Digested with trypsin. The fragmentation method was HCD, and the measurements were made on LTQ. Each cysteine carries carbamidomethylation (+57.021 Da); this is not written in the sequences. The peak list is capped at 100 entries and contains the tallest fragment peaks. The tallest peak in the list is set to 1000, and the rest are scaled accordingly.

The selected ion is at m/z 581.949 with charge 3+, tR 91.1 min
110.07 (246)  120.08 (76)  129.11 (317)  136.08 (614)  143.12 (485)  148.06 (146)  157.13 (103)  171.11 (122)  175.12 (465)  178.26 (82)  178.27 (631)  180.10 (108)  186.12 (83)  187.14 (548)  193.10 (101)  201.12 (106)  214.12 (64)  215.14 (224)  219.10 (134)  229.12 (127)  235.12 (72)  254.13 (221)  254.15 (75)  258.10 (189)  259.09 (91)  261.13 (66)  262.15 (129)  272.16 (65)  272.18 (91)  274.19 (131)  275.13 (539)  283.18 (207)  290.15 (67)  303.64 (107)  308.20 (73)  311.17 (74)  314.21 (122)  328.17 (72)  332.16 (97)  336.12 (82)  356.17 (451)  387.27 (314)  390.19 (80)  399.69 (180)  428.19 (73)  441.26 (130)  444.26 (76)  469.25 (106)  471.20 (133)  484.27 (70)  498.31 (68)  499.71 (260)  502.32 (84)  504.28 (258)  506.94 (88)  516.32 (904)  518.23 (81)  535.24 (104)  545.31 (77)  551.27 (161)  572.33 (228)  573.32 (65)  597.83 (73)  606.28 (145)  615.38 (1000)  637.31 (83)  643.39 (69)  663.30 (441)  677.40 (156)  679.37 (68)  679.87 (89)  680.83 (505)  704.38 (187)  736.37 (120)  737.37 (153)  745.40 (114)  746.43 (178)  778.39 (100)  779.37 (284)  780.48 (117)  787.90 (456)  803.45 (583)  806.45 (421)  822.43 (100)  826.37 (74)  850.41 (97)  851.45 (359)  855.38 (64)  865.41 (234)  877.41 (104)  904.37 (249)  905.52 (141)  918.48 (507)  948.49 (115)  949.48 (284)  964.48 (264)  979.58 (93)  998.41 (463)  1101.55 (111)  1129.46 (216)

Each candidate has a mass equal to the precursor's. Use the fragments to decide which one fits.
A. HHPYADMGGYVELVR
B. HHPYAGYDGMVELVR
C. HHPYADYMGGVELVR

Option B, HHPYAGYDGMVELVR. How many b and y ions match? 11 for A, 20 for B and 11 for C.

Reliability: 99%
Ions assigned:
110.07 H immonium
136.08 Y immonium
175.12 y1
274.19 y2
275.13 b2
303.64 b5²⁺
308.20 y5²⁺
332.16 b6²⁺
336.12 int. GYD
387.27 y3
471.20 b8²⁺
498.31 y4-H2O
499.71 b9²⁺
516.32 y4
535.24 b4
606.28 b5
615.38 y5
663.30 b6
746.43 y6
803.45 y7
826.37 b7
918.48 y8
998.41 b9
1129.46 b10
Probably mixed in: GITISTAHVEYETPAR (3+), giving b2 171.11, b3 272.16, y4 444.26, y6 736.37, y7 865.41, y8 964.48